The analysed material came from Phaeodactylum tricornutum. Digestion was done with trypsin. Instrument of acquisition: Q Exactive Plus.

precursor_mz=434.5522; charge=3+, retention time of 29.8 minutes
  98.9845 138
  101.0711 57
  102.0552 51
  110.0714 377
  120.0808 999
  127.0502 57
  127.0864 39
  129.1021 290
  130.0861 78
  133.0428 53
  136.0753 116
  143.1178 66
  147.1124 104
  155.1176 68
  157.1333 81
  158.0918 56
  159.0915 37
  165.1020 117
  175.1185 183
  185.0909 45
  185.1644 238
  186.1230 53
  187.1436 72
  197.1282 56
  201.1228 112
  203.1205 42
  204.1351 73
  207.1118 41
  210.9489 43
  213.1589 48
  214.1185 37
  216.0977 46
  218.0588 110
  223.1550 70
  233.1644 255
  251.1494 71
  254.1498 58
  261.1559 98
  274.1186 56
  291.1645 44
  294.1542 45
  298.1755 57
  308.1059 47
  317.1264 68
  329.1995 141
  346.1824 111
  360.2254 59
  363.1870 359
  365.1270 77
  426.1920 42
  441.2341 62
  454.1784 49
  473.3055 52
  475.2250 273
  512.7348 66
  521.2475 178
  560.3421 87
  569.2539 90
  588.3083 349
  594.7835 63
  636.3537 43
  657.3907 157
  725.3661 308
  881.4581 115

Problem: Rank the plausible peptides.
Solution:
1. LFC[Carbamidomethyl]GVHIENGR (prob. 0.99)

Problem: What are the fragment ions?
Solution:
imm(F)	120.0808
imm(H)	110.0714
y6++	363.1870
y5	588.3083
y6	725.3661
y4	475.2250
a2	233.1644
y1	175.1185
y9++	521.2475
y8	881.4581
y3	346.1824
int C[Carbamidomethyl]G	218.0588
b2	261.1559
int FC[Carbamidomethyl]G	365.1270
int HI	251.1494
int HI-CO	223.1550
int C[Carbamidomethyl]GV	317.1264
y9-NH3++	512.7348
y10++	594.7835
y8++	441.2341
y1-NH3	158.0918
imm(C(cam))	133.0428
imm(E)	102.0552
int FC[Carbamidomethyl]	308.1059
int GVH	294.1542